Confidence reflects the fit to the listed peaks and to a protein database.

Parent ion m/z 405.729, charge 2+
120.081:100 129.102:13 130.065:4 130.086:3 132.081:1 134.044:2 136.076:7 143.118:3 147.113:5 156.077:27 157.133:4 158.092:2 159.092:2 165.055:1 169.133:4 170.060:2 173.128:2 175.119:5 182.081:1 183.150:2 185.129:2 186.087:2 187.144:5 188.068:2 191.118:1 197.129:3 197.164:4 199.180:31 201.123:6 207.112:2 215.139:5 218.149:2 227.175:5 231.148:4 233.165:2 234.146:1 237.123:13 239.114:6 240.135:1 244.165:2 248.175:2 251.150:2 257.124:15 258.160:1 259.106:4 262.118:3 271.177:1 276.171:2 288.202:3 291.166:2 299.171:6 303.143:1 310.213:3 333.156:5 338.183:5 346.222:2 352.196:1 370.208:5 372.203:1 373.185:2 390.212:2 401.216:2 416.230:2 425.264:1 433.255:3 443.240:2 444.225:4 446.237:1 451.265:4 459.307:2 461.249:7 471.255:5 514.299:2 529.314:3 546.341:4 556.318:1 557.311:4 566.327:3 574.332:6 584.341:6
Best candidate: no confident match

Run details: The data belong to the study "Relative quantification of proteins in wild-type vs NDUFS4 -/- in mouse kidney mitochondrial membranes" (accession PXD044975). Taxon: Mus musculus. Sample details: material: kidney mitochondrial membranes; genotype: wild type; health: healthy; time: age 4-5 weeks. Proteins were digested with trypsin. How were the spectra acquired? On Q Exactive HF, using HCD.